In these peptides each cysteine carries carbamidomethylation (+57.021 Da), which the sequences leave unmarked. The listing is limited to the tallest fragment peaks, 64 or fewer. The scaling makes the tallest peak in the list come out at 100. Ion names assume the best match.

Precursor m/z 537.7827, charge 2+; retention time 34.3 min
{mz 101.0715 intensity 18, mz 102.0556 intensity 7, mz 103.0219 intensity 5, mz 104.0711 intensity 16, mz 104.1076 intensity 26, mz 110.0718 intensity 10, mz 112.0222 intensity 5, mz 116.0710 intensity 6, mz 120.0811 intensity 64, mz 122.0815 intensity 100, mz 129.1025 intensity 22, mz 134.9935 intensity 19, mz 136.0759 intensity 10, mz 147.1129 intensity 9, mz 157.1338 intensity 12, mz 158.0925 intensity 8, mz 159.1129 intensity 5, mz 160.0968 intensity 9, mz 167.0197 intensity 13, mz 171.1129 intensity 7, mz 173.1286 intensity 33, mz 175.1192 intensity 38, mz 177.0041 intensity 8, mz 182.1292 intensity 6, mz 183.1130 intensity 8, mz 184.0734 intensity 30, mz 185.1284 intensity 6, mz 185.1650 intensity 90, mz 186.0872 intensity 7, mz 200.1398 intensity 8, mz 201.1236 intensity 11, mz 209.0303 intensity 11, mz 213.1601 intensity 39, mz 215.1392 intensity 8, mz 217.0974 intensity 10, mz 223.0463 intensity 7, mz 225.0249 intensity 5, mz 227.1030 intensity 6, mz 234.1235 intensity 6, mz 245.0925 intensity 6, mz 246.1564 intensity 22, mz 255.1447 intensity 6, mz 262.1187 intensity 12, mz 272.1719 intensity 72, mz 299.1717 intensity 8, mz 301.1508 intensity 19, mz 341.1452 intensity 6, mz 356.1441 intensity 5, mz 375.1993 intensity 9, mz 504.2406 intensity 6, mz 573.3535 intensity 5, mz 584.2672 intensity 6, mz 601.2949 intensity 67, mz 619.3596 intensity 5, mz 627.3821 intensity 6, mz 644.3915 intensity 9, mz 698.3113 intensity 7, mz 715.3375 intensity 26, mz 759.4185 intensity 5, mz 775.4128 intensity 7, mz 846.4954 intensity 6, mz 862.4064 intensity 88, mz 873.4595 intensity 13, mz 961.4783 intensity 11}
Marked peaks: 175.1192 [y1+] | 246.1564 [y2+] | 375.1993 [y3+] | 504.2406 [y4+] | 601.2949 [y5+] | 301.1508 [y5++] | 715.3375 [y6+] | 862.4064 [y7+] | 961.4783 [y8+] | 213.1601 [b2+] | 158.0925 [y1-NH3+] | 584.2672 [y5-NH3+] | 698.3113 [y6-NH3+] | 185.1650 [a2+] | 227.1030 [int. PE] | 234.1235 [int. FN-CO] | 262.1187 [int. FN] | 341.1452 [int. NPE] | 356.1441 [int. PEE] | 102.0556 [immonium E] | 120.0811 [immonium F]
Rank 1: IVFNPEEAR (high)
Mods: none | Monoisotopic mass: 1073.5506 Da | Error: +0.3 ppm | Backbone bonds with an ion: 8 of 8 | Neutral mass: 1073.551 Da

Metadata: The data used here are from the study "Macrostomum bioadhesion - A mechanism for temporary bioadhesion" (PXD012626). This sample is of Macrostomum lignano origin. Footprint, tail tissue or PNA pull-down proteins reduced (DTT), alkylated (iodoacetamide), digested with trypsin, chymotrypsin, V8, LysC or LysN, ZipTip C18 cleanup; nano-HPLC C18 column coupled to Q Exactive. Conditions of this sample: strain: DV1. Digestion: trypsin. Spectra were recorded on Q Exactive using HCD fragmentation.